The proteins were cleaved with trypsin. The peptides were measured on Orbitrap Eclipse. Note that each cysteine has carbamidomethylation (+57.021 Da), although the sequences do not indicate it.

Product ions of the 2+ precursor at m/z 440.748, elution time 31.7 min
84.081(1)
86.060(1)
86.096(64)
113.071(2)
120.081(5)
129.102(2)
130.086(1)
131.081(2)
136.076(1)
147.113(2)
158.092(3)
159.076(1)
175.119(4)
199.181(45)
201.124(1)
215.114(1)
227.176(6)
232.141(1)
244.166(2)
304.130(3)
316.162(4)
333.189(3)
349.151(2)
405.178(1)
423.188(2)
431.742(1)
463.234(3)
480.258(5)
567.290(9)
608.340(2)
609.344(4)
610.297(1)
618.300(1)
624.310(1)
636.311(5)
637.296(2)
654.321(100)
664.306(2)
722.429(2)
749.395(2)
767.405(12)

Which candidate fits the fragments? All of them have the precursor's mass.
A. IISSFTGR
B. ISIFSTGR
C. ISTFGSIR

A.

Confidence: 99%
Interpreted peaks:
175.119 → y1
232.141 → y2
333.189 → y3
480.258 → y4
567.290 → y5
654.321 → y6
767.405 → y7
227.176 → b2
158.092 → y1-NH3
215.114 → y2-NH3
316.162 → y3-NH3
463.234 → y4-NH3
636.311 → y6-H2O
637.296 → y6-NH3
749.395 → y7-H2O
199.181 → a2
431.742 → precursor-H2O++
131.081 → int TG-CO
159.076 → int TG
201.124 → int IS
423.188 → int SSFT
86.096 → immonium L/I
120.081 → immonium F